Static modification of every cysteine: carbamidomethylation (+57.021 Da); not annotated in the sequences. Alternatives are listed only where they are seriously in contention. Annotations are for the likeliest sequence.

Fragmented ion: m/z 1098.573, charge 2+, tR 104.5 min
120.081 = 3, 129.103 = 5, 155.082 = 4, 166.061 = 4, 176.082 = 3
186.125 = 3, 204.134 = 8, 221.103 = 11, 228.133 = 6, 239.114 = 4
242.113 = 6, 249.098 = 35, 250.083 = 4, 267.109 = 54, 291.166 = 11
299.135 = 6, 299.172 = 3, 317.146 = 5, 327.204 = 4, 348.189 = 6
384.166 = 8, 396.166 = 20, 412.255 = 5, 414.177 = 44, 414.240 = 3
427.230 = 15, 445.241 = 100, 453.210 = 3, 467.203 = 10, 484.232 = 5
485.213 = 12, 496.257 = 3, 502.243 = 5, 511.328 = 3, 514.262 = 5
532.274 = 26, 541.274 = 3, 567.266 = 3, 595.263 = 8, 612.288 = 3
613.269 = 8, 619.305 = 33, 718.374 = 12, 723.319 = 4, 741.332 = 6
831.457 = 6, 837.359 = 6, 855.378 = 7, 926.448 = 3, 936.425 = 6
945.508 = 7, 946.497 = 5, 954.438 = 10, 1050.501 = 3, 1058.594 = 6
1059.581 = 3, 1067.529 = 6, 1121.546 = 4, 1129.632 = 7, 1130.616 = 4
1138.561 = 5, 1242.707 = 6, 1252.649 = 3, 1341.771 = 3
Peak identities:
ion	m/z
y2 +GK	204.13
y3 +S	291.17
y4 +G	348.19
y5 +P	445.24
y6 +S	532.27
y7 +S	619.31
y8 +V	718.37
y9 +L	831.46
y10 +N	945.51
y11 +L	1058.59
y12 +A	1129.63
y13 +L	1242.71
y14 +V	1341.77
b2 +EH	267.11
b3 +F	414.18
b4 +A	485.21
b5 +Q	613.27
b6 +Q	741.33
b7 +N	855.38
b8 +V	954.44
b9 +L	1067.53
b10 +A	1138.56
y1-H2O	129.10
y2-H2O	186.13
y5-H2O	427.23
y6-H2O	514.26
b2-H2O	249.10
b3-H2O	396.17
b4-H2O	467.20
b5-H2O	595.26
b6-H2O	723.32
b7-H2O	837.36
b8-H2O	936.43
b9-NH3	1050.50
b10-NH3	1121.55
a2	239.11
a8	926.45
internal-PG	155.08
internal-LN	228.13
internal-SPG	242.11
internal-PGSG	299.14
internal-ALN	299.17
internal-NVL	327.20
internal-LALN	412.26
internal-HFAQ	484.23
Imm-F	120.08
Putative peptide: EHFAQQNVLALNLVSSPGSGK
Posterior probability: 99%
Close rivals: -
Mods: none
Elemental formula: C96H154N28O31
Monoisotopic mass: 2195.1335 Da
Explained intensity: 88%
Bond coverage: 18 of 20

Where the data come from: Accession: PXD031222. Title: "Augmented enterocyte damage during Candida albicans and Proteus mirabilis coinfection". The study covers Candida albicans and Proteus mirabilis HI4320. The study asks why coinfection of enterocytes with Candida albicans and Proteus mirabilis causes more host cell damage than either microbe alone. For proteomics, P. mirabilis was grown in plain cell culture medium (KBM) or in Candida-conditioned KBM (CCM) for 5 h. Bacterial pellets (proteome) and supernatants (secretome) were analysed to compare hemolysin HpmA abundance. Experimental condition: strain: HI4320; medium: KBM cell culture medium; treatment: none (unconditioned medium); time: 5 h. The peptides come from proteins digested with trypsin. MS/MS acquired on Q Exactive HF.